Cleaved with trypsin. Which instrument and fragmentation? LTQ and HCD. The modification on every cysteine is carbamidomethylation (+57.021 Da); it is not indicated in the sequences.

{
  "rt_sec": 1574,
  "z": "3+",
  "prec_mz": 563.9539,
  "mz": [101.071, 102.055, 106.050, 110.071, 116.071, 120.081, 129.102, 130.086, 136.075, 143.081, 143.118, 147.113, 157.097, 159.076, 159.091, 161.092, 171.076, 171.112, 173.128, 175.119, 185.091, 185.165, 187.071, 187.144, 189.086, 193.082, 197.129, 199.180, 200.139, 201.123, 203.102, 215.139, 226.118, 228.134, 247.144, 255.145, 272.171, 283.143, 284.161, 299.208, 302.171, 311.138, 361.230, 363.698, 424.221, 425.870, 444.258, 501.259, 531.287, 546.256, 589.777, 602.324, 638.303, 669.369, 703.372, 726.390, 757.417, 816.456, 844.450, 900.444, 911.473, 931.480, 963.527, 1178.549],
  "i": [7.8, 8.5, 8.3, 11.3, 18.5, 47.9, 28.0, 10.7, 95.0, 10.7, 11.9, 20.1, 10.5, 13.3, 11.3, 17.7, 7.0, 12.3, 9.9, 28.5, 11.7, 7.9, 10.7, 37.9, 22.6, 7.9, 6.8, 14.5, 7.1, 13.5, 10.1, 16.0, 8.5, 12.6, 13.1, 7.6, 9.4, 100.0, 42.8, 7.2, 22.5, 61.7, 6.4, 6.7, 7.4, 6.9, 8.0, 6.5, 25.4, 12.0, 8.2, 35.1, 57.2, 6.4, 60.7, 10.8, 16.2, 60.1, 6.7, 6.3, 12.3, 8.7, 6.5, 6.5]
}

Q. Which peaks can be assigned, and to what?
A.
175.119 y1 +R
757.417 y6
844.450 y7 +S
931.480 y8 +S
546.256 y9++ +C
1178.549 y10 +S
589.777 y10++
638.303 y11++ +P
501.259 y13+++ +LI
189.086 b2 +TS
302.171 b3 +L
200.139 y3-NH3++
171.076 b2-H2O
284.161 b3-H2O
161.092 a2
102.055 immonium E

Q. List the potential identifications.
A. TSLIPSCSSPEDLKR - secure, 99%